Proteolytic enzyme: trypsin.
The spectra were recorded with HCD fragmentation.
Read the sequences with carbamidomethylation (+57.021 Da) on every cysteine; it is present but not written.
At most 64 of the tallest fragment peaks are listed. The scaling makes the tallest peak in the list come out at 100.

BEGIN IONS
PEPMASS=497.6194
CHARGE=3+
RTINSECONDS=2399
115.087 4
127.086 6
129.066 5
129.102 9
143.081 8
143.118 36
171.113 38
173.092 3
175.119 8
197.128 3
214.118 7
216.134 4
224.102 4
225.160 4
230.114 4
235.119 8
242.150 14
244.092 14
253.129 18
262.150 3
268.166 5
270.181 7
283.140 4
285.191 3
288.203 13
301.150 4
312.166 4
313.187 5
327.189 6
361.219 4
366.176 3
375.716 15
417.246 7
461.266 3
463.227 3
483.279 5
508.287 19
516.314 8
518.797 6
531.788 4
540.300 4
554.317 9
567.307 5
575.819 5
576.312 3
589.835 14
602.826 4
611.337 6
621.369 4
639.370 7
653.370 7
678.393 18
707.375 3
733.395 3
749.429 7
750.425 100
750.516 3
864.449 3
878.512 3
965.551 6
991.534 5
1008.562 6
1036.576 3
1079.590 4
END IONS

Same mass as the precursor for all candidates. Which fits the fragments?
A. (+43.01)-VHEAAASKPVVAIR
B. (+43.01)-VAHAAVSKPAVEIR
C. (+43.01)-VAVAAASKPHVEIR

It is C, (+43.01)-VAVAAASKPHVEIR. How many b and y ions match? 3 for A, 7 for B and 18 for C.

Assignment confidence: 99%
What each peak is: 115.09 (a1) | 143.08 (b1) | 143.12 (int AV-CO) | 171.11 (int AV) | 175.12 (y1) | 214.12 (b2) | 216.13 (int SK) | 230.11 (int AAS) | 235.12 (int PH) | 242.15 (int AVA) | 285.19 (a3) | 288.20 (y2) | 301.15 (int AAAS) | 313.19 (b3) | 327.19 (y5++) | 366.18 (int HVE) | 375.72 (y6++) | 417.25 (y3) | 463.23 (int PHVE) | 483.28 (y8++) | 508.29 (b6-H2O) | 516.31 (y4) | 518.80 (y9++) | 554.32 (y10++) | 576.31 (int PHVEI) | 589.84 (y11++) | 639.37 (y12++) | 653.37 (y5) | 733.40 (y6-NH3) | 750.43 (y6) | 878.51 (y7) | 965.55 (y8)